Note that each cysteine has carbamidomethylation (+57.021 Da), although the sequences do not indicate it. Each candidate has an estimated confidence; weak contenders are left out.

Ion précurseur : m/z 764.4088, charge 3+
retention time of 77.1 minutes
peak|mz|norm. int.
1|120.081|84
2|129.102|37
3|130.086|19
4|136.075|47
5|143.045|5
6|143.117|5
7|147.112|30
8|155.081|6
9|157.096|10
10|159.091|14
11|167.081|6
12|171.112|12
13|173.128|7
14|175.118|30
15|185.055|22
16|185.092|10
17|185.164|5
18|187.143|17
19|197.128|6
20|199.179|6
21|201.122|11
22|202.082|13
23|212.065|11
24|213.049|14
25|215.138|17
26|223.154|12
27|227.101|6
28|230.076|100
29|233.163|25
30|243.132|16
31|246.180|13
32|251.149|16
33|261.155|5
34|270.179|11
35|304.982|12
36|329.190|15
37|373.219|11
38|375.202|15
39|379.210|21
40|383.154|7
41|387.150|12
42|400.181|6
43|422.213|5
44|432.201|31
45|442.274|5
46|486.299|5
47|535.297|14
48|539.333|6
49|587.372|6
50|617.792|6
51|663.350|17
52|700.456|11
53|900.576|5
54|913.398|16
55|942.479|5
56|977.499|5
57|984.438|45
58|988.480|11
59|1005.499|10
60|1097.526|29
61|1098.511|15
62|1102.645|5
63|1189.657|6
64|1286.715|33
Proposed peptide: DNLGVQHLQPSSDSLLLEVVK, 99%
Formula: C100H167N27O34; Calculated monoisotopic mass: 2290.2169 Da; Explained intensity: 36%; Bonds covered: 10 of 20; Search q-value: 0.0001; From protein: Neurobeachin like 1 (Nbeal1, E9PYP2); Organism: Mus musculus; Stretches of unproven order: D1-N2, L3-G4, V5-Q9, S11-D13, S14-L15, L17-E18
Fragment annotation: y1-18 129.10, y1-17 130.09, y1 147.11, y3(2+) 173.13, a2 202.08, b2-18 212.07, b2-17 213.05, b2 230.08, y2 246.18, internal-LGV 270.18, b4-17 383.15, internal-PSSD 387.15, b4 400.18, internal-GVQH 422.21, y8-17(2+) 442.27, y5 587.37, y6 700.46, y8 900.58, b9-17 988.48, b9 1005.50, y11 1189.66, y12 1286.72
Further peaks fit a co-eluting peptide: FFHLAFEEEFGR [z=2] - y1 175.12, y3 379.21, b3 432.20, y7 913.40, y8 984.44, y9 1097.53

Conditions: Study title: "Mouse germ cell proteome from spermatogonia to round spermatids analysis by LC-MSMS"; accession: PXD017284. The specimen is from Mus musculus. Sample details: material: male germ cells; fraction: fraction 2. The digesting enzyme was trypsin. Which instrument and fragmentation? Q Exactive HF and HCD.